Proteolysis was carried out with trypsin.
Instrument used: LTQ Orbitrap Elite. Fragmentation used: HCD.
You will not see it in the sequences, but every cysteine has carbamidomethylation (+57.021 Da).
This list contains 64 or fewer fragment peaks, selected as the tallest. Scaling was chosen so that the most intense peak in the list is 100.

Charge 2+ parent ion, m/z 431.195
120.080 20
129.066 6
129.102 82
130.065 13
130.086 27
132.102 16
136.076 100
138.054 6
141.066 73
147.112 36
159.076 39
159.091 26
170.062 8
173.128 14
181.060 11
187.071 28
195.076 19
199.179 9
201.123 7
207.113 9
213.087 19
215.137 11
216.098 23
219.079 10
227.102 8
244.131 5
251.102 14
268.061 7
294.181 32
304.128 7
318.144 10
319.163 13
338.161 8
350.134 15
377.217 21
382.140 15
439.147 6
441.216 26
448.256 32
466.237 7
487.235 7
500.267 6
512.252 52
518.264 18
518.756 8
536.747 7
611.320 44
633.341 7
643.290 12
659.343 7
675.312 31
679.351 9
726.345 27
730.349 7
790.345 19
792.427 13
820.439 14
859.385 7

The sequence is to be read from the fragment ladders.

The neutral mass is 860.375 Da for the 2+ precursor at m/z 431.195.

The y ions, taken from the C-terminus, build up from water plus a proton (19.018):
y1 147.112: +128.094 = K
y2 294.181: +147.069 = F
y3 441.216: +147.035 = M(+15.99)
y4 512.252: +71.036 = A
y5 675.312: +163.060 = Y
y6 790.345: +115.033 = D
From the last y ion up to MH+: 71.04 = A

b series | from N-terminus | start H+ (1.007):
b? 187.071: +186.064 = possibly W, or A + D, or E + G (order not shown)
b? 350.134: +163.063 = Y

Spectrum assigned to ADYAM(ox)FK (calc. 860.374 Da).

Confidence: 99%
Peak annotations: F immonium 120.080 | y1-H2O 129.102 | y1-NH3 130.086 | Y immonium 136.076 | y1 147.112 | a2 159.076 | b2 187.071 | y2 294.181 | y5++ 338.161 | b3 350.134 | y3-CH4SO 377.217 | YAM(ox) internal 382.140 | y3 441.216 | y4-CH4SO 448.256 | y4 512.252 | y5-CH4SO 611.320 | y5 675.312 | y6-CH4SO 726.345 | y6 790.345